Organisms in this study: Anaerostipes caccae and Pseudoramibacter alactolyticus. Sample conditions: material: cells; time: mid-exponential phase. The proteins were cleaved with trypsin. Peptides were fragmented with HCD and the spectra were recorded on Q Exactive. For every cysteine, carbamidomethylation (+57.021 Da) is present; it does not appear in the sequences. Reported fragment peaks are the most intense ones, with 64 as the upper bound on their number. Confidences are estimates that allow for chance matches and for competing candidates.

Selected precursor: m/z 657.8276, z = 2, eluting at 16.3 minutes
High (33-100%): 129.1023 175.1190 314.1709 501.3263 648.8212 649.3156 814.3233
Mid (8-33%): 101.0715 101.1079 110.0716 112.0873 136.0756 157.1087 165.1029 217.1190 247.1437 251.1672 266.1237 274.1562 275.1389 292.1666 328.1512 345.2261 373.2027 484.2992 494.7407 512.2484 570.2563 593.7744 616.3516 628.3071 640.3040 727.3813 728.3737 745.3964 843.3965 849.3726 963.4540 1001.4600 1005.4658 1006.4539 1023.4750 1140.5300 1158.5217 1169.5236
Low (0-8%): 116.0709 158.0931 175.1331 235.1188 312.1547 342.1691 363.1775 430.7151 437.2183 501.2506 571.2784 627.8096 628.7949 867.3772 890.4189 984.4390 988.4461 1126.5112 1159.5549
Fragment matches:
y1 175.1190
parent-NH3 2+ 649.3156
y4 501.3263
parent-H2O 2+ 648.8212
b6 814.3233
y9 2+ 593.7744
b4 570.2563
y9-NH3 1169.5236
b9 1140.5300
Y immonium 136.0756
y6 745.3964
y8-NH3 1006.4539
y8 2+ 512.2484
R-NH3 immonium 112.0873
y6 2+ 373.2027
y6-H2O 727.3813
y4-NH3 484.2992
y5 616.3516
b2-H2O 274.1562
y6-NH3 728.3737
y7-NH3 843.3965
b2 292.1666
y8 1023.4750
y8-H2O 1005.4658
b2-NH3 275.1389
a1 101.1079
y1-H2O 157.1087
b3-H2O 437.2183
y7 2+ 430.7151
b8 984.4390
y1-NH3 158.0931
Sequence: KYYDEDGIRR
Confidence in the match: 99%
Elemental formula: C57H87N17O19 | Calculated monoisotopic mass: 1313.6364 Da | Precursor error: +3.2 ppm | Intensity explained: 60% | Bonds covered: 8 of 9 | Order not fixed by the main ion series: G7-I8